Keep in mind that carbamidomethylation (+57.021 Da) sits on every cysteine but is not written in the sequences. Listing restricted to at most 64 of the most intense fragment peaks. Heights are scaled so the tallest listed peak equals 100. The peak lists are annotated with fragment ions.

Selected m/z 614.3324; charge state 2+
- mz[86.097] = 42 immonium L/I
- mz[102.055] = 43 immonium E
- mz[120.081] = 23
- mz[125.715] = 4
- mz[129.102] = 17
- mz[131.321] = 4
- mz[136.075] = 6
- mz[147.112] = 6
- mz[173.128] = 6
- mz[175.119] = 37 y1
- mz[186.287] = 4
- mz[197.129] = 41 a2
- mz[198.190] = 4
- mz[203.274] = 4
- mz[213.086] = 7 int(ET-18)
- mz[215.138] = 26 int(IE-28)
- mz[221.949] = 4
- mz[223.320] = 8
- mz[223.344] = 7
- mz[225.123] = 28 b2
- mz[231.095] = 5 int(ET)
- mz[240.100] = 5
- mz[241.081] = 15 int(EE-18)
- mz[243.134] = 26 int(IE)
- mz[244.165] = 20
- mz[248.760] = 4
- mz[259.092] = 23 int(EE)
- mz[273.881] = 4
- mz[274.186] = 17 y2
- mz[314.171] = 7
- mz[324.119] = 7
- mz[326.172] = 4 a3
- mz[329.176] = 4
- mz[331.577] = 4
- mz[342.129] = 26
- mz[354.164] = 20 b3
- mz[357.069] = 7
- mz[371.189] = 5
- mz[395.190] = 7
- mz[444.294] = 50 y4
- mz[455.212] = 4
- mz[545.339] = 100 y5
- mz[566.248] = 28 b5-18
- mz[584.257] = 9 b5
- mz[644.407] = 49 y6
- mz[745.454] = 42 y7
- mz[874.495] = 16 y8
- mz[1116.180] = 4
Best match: [Gln->pyro-Glu]-QIEETVTGLVR [near certain, 99%]
Modified residues: cyclisation to pyroglutamate on the N-terminus
Molecular formula: C53H90N14O19
Calculated mass: 1226.6507 Da
Precursor mass error: -0.3 ppm
Intensity explained: 76%

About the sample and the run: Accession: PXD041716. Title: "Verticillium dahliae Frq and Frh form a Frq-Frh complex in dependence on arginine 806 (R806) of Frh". The sample comes from Verticillium dahliae JR2. Protease used: trypsin. Data acquired on Q Exactive HF. Charge deconvolution was applied to those fragments whose charge was readable.